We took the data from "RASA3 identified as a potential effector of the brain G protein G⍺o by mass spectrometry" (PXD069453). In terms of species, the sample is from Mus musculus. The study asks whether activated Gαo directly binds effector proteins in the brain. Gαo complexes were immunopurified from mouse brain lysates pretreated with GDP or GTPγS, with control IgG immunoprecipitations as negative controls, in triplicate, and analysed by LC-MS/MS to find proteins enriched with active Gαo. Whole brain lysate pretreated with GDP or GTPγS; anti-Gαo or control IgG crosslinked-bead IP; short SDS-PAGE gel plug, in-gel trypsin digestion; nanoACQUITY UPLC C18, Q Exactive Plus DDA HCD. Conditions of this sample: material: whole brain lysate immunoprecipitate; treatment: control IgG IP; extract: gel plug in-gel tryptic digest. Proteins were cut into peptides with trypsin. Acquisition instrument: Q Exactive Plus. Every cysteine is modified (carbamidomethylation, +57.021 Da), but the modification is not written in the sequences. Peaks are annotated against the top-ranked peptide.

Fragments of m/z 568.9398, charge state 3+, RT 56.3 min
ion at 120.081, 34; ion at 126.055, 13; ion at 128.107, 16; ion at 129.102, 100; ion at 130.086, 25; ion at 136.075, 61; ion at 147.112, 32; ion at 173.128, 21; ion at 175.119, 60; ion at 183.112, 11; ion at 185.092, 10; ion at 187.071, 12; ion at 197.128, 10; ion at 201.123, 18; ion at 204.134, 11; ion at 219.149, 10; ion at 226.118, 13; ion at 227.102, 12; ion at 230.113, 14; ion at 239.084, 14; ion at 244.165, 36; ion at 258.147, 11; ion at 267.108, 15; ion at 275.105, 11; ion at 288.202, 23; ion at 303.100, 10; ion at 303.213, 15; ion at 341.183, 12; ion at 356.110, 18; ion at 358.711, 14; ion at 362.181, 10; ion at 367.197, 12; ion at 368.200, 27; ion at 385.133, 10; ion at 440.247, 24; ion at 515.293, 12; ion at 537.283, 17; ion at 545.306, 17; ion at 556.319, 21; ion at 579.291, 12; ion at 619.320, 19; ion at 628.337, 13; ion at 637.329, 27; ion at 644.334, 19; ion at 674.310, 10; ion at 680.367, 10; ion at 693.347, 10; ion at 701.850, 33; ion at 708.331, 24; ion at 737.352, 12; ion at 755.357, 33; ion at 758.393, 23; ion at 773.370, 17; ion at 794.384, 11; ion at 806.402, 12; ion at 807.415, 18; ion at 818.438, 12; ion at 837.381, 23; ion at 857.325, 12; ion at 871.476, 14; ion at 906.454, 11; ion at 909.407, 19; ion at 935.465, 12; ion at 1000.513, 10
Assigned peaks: 147.112 = y1, 303.213 = y2, 579.291 = y4, 708.331 = y5, 837.381 = y6, 341.183 = b3, 440.247 = b4, 755.357 = b7, 129.102 = y1-18, 130.086 = y1-17, 515.293 = y4-64, 644.334 = y5-64, 674.310 = y11-17^2+, 737.352 = b7-18, 185.092 = a2
First choice: [-17.0265]-QTKVEGELEEM[+15.9949]ERK, 0.99
Mods: cyclisation to pyroglutamate on the N-terminus and oxidation on M11 | Molecular formula: C70H117N19O28S | Calculated mass: 1703.8036 Da | Backbone bonds with an ion: 8 of 13 | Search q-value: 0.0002 | Protein: Myosin-10 (Myh10, Q61879) | Location: 868-881 | Organism: Mus musculus | Neutral mass: 1703.798 Da